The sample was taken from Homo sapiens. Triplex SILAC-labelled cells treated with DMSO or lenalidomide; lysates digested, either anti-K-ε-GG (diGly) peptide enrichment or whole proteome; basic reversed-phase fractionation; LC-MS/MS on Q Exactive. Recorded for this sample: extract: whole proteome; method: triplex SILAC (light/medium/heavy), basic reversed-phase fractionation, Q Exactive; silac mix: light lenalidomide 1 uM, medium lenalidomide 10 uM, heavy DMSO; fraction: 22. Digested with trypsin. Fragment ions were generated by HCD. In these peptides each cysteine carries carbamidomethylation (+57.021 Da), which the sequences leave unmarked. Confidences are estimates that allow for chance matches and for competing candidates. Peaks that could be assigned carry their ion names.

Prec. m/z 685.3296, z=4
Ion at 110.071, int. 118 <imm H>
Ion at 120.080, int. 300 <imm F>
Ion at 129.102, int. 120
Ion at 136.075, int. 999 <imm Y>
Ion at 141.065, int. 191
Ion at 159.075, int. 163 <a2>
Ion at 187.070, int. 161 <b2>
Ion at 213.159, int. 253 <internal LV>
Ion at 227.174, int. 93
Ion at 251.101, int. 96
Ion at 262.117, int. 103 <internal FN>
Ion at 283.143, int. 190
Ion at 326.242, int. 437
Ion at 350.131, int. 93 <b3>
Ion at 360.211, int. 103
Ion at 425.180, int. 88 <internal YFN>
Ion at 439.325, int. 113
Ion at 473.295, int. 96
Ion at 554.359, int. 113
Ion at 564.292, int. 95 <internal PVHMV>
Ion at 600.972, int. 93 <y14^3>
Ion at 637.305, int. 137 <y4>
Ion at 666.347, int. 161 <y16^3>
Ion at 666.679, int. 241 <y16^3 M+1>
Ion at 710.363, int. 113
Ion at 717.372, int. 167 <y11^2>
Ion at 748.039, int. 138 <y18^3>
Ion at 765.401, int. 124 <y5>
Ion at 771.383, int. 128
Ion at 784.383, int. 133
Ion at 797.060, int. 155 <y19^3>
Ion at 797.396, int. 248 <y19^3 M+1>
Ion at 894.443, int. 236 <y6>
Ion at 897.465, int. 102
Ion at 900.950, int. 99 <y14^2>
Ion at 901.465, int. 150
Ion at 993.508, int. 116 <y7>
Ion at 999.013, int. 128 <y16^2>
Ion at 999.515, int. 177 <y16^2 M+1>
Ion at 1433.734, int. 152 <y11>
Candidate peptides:
1) ADYFNMPVHMVPTELVEKEFWR: 90%
Mods: none
Chemical formula: C127H184N30O34S2
Explained intensity: 69%
Order not shown by the fragments: A1-D2, N5-M6, P7-V8, H9-V11, P12-L15, E19-R22